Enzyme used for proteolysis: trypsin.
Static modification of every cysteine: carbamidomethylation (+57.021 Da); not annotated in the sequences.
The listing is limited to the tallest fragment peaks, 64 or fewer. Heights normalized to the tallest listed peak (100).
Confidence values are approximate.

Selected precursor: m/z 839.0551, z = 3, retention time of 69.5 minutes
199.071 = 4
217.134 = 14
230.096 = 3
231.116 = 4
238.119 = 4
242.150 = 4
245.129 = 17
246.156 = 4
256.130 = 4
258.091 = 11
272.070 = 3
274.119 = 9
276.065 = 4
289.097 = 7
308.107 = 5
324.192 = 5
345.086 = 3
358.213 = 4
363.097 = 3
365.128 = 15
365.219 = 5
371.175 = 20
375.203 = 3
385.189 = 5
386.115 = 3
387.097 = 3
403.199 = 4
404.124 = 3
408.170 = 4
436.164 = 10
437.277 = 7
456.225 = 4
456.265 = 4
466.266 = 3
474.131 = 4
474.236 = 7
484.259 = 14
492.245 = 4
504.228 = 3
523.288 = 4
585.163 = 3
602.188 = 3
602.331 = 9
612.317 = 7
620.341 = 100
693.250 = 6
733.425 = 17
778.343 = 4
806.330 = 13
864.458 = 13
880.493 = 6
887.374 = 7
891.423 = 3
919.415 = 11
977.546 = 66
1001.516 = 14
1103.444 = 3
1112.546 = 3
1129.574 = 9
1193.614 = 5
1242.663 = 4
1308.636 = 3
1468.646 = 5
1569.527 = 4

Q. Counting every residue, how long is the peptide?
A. It has 22 residues.

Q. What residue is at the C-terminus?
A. Lysine (K).

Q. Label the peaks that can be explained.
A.
- y3 +FAK, 365.219
- y4 +T, 466.266
- y5 +G, 523.288
- y6 +P, 620.341
- y7 +L, 733.425
- y8 +F, 880.493
- y9 +P, 977.546
- y11 +SE, 1193.614
- y12 +D, 1308.636
- b2 +FC, 308.107
- b3 +G, 365.128
- b4 +A, 436.164
- b6 +PC, 693.250
- b7 +L, 806.330
- b8 +I, 919.415
- y6-H2O, 602.331
- y7-H2O++, 358.213
- a4, 408.170
- a7, 778.343
- a8, 891.423
- int PF-CO, 217.134
- int PC-CO, 230.096
- int PGT-H2O, 238.119
- int IQ, 242.150
- int PF, 245.129
- int PGT, 256.130
- int PC, 258.091
- int CD, 276.065
- int QC, 289.097
- int CDS-H2O, 345.086
- int CDS, 363.097
- int PCL, 371.175
- int PGTF, 403.199
- int QCD, 404.124
- int PGTFA, 474.236
- int PCLI, 484.259
- int PCLIQ, 612.317

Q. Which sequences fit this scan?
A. FCGAPCLIQCDSEPFLPGTFAK
Confidence: 99%

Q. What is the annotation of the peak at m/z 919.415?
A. That's b8 at m/z 919.415, in other words the first 8 residues (FCGAPCLI), charge 1+.

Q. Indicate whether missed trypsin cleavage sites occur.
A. No site was missed.